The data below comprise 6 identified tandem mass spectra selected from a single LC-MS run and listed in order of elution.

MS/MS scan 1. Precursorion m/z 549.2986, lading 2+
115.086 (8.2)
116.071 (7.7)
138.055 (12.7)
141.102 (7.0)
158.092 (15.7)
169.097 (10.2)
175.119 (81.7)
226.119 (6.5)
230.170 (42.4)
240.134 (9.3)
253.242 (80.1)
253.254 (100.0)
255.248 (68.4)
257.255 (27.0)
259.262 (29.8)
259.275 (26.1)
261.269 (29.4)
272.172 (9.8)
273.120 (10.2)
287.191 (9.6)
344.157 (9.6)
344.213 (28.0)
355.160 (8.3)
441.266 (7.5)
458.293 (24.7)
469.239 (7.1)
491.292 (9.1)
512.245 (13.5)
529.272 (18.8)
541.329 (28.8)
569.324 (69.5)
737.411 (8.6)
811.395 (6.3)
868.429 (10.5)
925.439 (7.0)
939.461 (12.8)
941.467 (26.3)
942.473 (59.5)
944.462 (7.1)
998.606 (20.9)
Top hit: (tmt)-GGPQPAADR (99%)
Precursor error: -0.1 ppm | Protein: peptidylprolyl isomerase (MGAL_10B080639, A0A8B6CW12) | Protein positions: 274-282 | Precursor neutral mass: 1096.583 Da
Assignments:
115.086 (8.2) none
116.071 (7.7) none
138.055 (12.7) none
141.102 (7.0) none
158.092 (15.7) y1-NH3
169.097 (10.2) none
175.119 (81.7) y1
226.119 (6.5) none
230.170 (42.4) cleaved tag
240.134 (9.3) PAA internal
253.242 (80.1) none
253.254 (100.0) none
255.248 (68.4) none
257.255 (27.0) none
259.262 (29.8) none
259.275 (26.1) none
261.269 (29.4) none
272.172 (9.8) none
273.120 (10.2) y2-NH3
287.191 (9.6) b1
344.157 (9.6) y3-NH3
344.213 (28.0) b2
355.160 (8.3) PAAD internal
441.266 (7.5) b3
458.293 (24.7) none
469.239 (7.1) none
491.292 (9.1) none
512.245 (13.5) y5-NH3
529.272 (18.8) y5
541.329 (28.8) a4
569.324 (69.5) b4
737.411 (8.6) b6
811.395 (6.3) none
868.429 (10.5) none
925.439 (7.0) none
939.461 (12.8) none
941.467 (26.3) none
942.473 (59.5) none
944.462 (7.1) none
998.606 (20.9) none

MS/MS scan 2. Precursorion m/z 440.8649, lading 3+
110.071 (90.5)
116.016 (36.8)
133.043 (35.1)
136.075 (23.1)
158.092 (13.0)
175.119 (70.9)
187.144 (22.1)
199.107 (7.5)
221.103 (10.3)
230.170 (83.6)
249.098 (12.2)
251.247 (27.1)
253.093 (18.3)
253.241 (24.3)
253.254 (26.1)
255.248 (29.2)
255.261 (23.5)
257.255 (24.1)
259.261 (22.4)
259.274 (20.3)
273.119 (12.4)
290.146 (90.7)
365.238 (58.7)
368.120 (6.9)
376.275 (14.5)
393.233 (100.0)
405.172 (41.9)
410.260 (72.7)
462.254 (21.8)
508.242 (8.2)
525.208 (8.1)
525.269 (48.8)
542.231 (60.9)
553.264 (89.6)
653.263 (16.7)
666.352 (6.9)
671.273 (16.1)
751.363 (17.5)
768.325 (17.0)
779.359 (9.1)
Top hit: (tmt)-YC(cam)PEHDDR (99%)
Precursor error: -2.9 ppm | Protein: Ammonium transporter, Amt family (MGAL_10B089413, A0A8B6HFW2) | Precursor neutral mass: 1319.573 Da
Assignments:
110.071 (90.5) immonium H
116.016 (36.8) none
133.043 (35.1) immonium C(cam)
136.075 (23.1) immonium Y
158.092 (13.0) y1-NH3
175.119 (70.9) y1
187.144 (22.1) none
199.107 (7.5) none
221.103 (10.3) none
230.170 (83.6) cleaved tag
249.098 (12.2) none
251.247 (27.1) none
253.093 (18.3) HD internal
253.241 (24.3) none
253.254 (26.1) none
255.248 (29.2) none
255.261 (23.5) none
257.255 (24.1) none
259.261 (22.4) none
259.274 (20.3) none
273.119 (12.4) y2-NH3
290.146 (90.7) y2
365.238 (58.7) a1
368.120 (6.9) HDD internal
376.275 (14.5) none
393.233 (100.0) b1
405.172 (41.9) y3
410.260 (72.7) none
462.254 (21.8) none
508.242 (8.2) none
525.208 (8.1) y4-NH3
525.269 (48.8) a2
542.231 (60.9) y4
553.264 (89.6) b2
653.263 (16.7) y5-H2O
666.352 (6.9) none
671.273 (16.1) y5
751.363 (17.5) a4
768.325 (17.0) y6
779.359 (9.1) b4

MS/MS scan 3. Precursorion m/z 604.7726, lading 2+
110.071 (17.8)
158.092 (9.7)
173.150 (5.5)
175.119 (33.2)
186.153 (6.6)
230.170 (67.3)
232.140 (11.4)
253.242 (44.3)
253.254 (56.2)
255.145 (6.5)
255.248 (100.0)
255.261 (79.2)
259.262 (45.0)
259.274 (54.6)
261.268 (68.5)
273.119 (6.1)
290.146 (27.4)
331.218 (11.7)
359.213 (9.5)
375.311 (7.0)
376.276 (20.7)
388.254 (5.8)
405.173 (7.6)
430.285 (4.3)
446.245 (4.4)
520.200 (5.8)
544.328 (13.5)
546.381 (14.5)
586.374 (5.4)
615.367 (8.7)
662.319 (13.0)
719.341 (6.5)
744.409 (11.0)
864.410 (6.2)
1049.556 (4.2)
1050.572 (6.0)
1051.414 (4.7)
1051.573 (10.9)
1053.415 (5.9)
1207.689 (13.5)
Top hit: (tmt)-WTGDDDDR (90%)
Precursor error: -0.2 ppm | Protein: Mitochondrial import inner membrane translocase subunit TIM50 (MGAL_10B025236, A0A8B6BG61) | Protein positions: 312-319 | Precursor neutral mass: 1207.531 Da
Assignments:
110.071 (17.8) none
158.092 (9.7) y1-NH3
173.150 (5.5) none
175.119 (33.2) y1
186.153 (6.6) none
230.170 (67.3) cleaved tag
232.140 (11.4) none
253.242 (44.3) none
253.254 (56.2) none
255.145 (6.5) none
255.248 (100.0) none
255.261 (79.2) none
259.262 (45.0) none
259.274 (54.6) none
261.268 (68.5) none
273.119 (6.1) y2-NH3
290.146 (27.4) y2
331.218 (11.7) none
359.213 (9.5) none
375.311 (7.0) none
376.276 (20.7) none
388.254 (5.8) a1
405.173 (7.6) y3
430.285 (4.3) none
446.245 (4.4) none
520.200 (5.8) y4
544.328 (13.5) none
546.381 (14.5) none
586.374 (5.4) none
615.367 (8.7) none
662.319 (13.0) none
719.341 (6.5) none
744.409 (11.0) none
864.410 (6.2) none
1049.556 (4.2) none
1050.572 (6.0) none
1051.414 (4.7) none
1051.573 (10.9) none
1053.415 (5.9) none
1207.689 (13.5) none

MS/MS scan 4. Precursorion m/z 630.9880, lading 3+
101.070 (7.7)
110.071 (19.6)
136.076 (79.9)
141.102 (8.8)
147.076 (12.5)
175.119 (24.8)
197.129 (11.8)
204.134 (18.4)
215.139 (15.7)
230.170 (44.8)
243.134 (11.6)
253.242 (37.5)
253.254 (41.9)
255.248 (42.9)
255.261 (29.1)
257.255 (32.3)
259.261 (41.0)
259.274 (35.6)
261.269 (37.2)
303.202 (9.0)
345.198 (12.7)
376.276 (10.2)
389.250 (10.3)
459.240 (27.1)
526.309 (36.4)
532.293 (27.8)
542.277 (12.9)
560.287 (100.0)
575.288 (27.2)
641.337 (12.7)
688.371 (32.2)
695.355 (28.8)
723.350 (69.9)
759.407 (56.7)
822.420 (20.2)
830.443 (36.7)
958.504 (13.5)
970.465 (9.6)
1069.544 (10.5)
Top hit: (tmt)-DNTYVVNNTDHTIR (99%)
Precursor error: -0.7 ppm | Protein: Uncharacterized protein (MGAL_10B036113, A0A8B6DTZ0) | Protein positions: 27-40 | Precursor neutral mass: 1889.942 Da
Assignments:
101.070 (7.7) none
110.071 (19.6) immonium H
136.076 (79.9) immonium Y
141.102 (8.8) none
147.076 (12.5) none
175.119 (24.8) y1
197.129 (11.8) TI-H2O internal
204.134 (18.4) none
215.139 (15.7) TI internal
230.170 (44.8) cleaved tag
243.134 (11.6) none
253.242 (37.5) none
253.254 (41.9) none
255.248 (42.9) none
255.261 (29.1) none
257.255 (32.3) none
259.261 (41.0) none
259.274 (35.6) none
261.269 (37.2) none
303.202 (9.0) none
345.198 (12.7) b1
376.276 (10.2) none
389.250 (10.3) y3
459.240 (27.1) b2
526.309 (36.4) y4
532.293 (27.8) a3
542.277 (12.9) b3-H2O
560.287 (100.0) b3
575.288 (27.2) none
641.337 (12.7) y5
688.371 (32.2) none
695.355 (28.8) a4
723.350 (69.9) b4
759.407 (56.7) none
822.420 (20.2) b5
830.443 (36.7) none
958.504 (13.5) none
970.465 (9.6) y8
1069.544 (10.5) y9

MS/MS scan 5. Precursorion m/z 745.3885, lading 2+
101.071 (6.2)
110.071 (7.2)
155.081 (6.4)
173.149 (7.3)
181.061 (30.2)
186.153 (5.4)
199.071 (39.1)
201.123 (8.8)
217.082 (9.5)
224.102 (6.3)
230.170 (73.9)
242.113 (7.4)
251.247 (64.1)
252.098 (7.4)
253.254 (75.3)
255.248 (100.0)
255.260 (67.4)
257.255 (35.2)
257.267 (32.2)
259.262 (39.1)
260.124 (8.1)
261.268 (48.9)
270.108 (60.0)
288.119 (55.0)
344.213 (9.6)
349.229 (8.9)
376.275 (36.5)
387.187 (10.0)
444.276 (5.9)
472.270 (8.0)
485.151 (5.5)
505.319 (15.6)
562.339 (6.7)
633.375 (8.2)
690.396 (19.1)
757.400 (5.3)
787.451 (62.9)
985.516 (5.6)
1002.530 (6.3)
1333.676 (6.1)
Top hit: (ac)-SSAVTSQPGQEK(tmt) (99%)
Precursor error: +0.1 ppm | Protein: Phospholipid scramblase (MGAL_10B064852, A0A8B6BXC5) | Protein positions: 2-13 | Precursor neutral mass: 1488.762 Da
Assignments:
101.071 (6.2) immonium Q
110.071 (7.2) none
155.081 (6.4) none
173.149 (7.3) none
181.061 (30.2) none
186.153 (5.4) none
199.071 (39.1) b2-H2O
201.123 (8.8) none
217.082 (9.5) b2
224.102 (6.3) none
230.170 (73.9) cleaved tag
242.113 (7.4) none
251.247 (64.1) none
252.098 (7.4) none
253.254 (75.3) none
255.248 (100.0) none
255.260 (67.4) none
257.255 (35.2) none
257.267 (32.2) none
259.262 (39.1) none
260.124 (8.1) a3
261.268 (48.9) none
270.108 (60.0) b3-H2O
288.119 (55.0) b3
344.213 (9.6) none
349.229 (8.9) none
376.275 (36.5) y1
387.187 (10.0) b4
444.276 (5.9) none
472.270 (8.0) none
485.151 (5.5) none
505.319 (15.6) y2
562.339 (6.7) none
633.375 (8.2) y3
690.396 (19.1) y4
757.400 (5.3) none
787.451 (62.9) y5
985.516 (5.6) y7-NH3
1002.530 (6.3) none
1333.676 (6.1) none

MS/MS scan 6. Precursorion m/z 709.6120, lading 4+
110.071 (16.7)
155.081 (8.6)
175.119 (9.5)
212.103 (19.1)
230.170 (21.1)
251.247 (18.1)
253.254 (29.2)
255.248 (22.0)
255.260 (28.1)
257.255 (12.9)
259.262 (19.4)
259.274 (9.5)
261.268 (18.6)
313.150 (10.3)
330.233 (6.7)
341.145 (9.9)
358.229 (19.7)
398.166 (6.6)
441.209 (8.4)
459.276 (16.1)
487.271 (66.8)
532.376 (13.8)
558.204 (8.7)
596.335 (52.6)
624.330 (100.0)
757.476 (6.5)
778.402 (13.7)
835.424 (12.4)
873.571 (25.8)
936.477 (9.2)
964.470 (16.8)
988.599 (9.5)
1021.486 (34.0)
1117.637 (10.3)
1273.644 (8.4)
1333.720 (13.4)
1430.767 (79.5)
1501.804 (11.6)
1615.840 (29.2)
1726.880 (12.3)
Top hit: (tmt)-QEHPGGEGAQGGAPSEEDVLEK(tmt)R (99%)
Precursor error: -0.4 ppm | Protein: Uncharacterized protein (MGAL_10B000545, A0A8B6EBI0) | Protein positions: 163-185 | Precursor neutral mass: 2834.419 Da
Assignments:
110.071 (16.7) immonium H
155.081 (8.6) PG internal
175.119 (9.5) y1
212.103 (19.1) PGG internal
230.170 (21.1) cleaved tag
251.247 (18.1) none
253.254 (29.2) none
255.248 (22.0) none
255.260 (28.1) none
257.255 (12.9) none
259.262 (19.4) none
259.274 (9.5) none
261.268 (18.6) none
313.150 (10.3) GAPS internal
330.233 (6.7) a1
341.145 (9.9) PGGE internal
358.229 (19.7) b1
398.166 (6.6) PGGEG internal
441.209 (8.4) none
459.276 (16.1) a2
487.271 (66.8) b2
532.376 (13.8) y2
558.204 (8.7) PSEED internal
596.335 (52.6) a3
624.330 (100.0) b3
757.476 (6.5) y4-NH3
778.402 (13.7) b5
835.424 (12.4) b6
873.571 (25.8) y5
936.477 (9.2) y16++
964.470 (16.8) b7
988.599 (9.5) y6
1021.486 (34.0) b8
1117.637 (10.3) y7
1273.644 (8.4) none
1333.720 (13.4) y9
1430.767 (79.5) y10
1501.804 (11.6) y11
1615.840 (29.2) y13
1726.880 (12.3) y14-NH3

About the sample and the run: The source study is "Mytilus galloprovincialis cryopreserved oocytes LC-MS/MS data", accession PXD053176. Taxonomy: Mytilus galloprovincialis. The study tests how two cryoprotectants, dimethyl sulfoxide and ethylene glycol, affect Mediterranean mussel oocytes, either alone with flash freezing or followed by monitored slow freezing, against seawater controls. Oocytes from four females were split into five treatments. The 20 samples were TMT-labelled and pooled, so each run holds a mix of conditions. Experimental condition: material: oocytes; multiplexed conditions: seawater control, DMSO 1.5 M, ethylene glycol 1.5 M, each cryoprotectant with flash freezing or monitored slow freezing; fraction: 1. Digest: trypsin. The mass spectrometer used for acquisition was LTQ Orbitrap Elite.